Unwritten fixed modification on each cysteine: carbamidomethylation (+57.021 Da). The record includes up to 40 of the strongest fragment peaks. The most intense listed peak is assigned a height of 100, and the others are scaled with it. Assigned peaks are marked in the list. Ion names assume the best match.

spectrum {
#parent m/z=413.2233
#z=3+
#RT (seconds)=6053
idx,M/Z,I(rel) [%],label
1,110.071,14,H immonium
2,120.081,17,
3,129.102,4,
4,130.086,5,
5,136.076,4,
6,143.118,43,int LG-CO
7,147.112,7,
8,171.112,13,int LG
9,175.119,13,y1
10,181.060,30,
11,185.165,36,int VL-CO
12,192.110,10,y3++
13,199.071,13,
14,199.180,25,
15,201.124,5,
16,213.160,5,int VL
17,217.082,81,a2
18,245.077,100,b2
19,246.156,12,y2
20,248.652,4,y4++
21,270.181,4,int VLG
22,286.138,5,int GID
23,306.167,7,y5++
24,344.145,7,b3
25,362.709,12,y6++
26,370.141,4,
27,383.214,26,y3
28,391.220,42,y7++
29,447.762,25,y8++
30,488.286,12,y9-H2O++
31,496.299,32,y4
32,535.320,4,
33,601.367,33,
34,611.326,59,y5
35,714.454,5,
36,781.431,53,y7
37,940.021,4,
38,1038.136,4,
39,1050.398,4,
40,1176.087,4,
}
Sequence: DEVLGIDIHAR
Certainty: 99%
Precursor mass error: +1.5 ppm
Species: Macaca mulatta
Precursor neutral mass: 1236.648 Da

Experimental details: Species sampled: Macaca mulatta. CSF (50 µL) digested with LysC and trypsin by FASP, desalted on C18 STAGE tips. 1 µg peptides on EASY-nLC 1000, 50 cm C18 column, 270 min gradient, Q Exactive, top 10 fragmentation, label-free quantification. Recorded for this sample: material: cerebrospinal fluid. Peptides were generated by digestion with trypsin. Acquisition details: instrument Q Exactive, fragmentation HCD.